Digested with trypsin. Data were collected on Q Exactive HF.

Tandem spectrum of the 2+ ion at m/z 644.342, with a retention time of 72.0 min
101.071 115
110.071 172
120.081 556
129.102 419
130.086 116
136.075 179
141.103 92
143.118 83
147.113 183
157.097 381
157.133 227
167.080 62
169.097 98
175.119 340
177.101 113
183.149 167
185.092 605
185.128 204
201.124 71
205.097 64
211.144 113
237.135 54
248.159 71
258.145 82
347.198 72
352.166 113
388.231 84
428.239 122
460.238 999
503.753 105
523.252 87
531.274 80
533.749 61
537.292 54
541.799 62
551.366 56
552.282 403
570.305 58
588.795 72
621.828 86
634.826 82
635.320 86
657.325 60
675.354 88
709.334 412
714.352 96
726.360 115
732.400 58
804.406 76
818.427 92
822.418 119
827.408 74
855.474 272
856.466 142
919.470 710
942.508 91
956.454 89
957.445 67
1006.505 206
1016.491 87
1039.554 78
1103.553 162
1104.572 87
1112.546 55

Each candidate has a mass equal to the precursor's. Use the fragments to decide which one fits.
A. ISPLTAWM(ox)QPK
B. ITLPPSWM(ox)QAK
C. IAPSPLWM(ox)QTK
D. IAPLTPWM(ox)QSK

Answer: C

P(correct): 0.99
Annotation:
147.113 y1
248.159 y2
523.252 y4
709.334 y5
822.418 y6
919.470 y7
460.238 y7^2+
1006.505 y8
503.753 y8^2+
1103.553 y9
552.282 y9^2+
185.128 b2
129.102 y1-H2O
130.086 y1-NH3
804.406 y6-H2O
855.474 y7-CH4SO
428.239 y7-CH4SO^2+
942.508 y8-CH4SO
1039.554 y9-CH4SO
157.133 a2
101.071 immonium Q